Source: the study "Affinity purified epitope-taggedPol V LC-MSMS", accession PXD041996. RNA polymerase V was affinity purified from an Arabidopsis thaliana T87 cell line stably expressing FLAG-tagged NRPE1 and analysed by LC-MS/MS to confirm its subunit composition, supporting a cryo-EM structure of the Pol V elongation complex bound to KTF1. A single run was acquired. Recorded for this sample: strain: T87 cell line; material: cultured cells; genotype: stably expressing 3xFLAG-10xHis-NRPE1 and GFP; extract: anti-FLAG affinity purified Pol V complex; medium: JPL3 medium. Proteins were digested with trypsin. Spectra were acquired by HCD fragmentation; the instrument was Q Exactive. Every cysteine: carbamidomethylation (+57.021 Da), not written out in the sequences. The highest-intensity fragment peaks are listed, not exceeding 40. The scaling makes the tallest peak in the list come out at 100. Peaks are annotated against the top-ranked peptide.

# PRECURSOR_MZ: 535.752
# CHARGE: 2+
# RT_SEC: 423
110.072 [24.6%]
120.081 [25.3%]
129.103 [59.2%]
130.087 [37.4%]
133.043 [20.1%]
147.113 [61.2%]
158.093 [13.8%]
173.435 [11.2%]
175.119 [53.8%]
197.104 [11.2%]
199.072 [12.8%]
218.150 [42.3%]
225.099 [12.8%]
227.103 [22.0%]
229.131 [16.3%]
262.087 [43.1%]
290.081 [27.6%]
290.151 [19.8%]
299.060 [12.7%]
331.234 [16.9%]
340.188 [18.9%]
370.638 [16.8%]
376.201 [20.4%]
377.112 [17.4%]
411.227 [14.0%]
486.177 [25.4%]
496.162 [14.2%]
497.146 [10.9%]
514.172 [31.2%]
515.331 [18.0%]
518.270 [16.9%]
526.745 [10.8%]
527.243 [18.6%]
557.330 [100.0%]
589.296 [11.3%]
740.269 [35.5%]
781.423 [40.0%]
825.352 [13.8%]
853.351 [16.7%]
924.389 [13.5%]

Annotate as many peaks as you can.
mz,ion
557.330,y5
147.113,y1
129.103,y1-H2O
262.087,a2
218.150,y2
781.423,y7
130.087,y1-NH3
740.269,b6
514.172,b4
290.081,b2
486.177,a4
110.072,imm(H)
227.103,int PE
133.043,a1
340.188,int PEI
527.243,precursor-NH3^2
377.112,b3
331.234,y3
370.638,b6^2
853.351,b7
496.162,b4-H2O
411.227,int PEIA
825.352,a7
924.389,b8
225.099,int SH
197.104,int SH-CO
526.745,precursor-H2O^2

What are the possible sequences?
CESHPEIAK
Assignment confidence: near certain, 99%

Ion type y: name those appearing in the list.
y1, y2, y3, y5 and y7.

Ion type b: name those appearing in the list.
b2, b3, b4, b6, b7 and b8.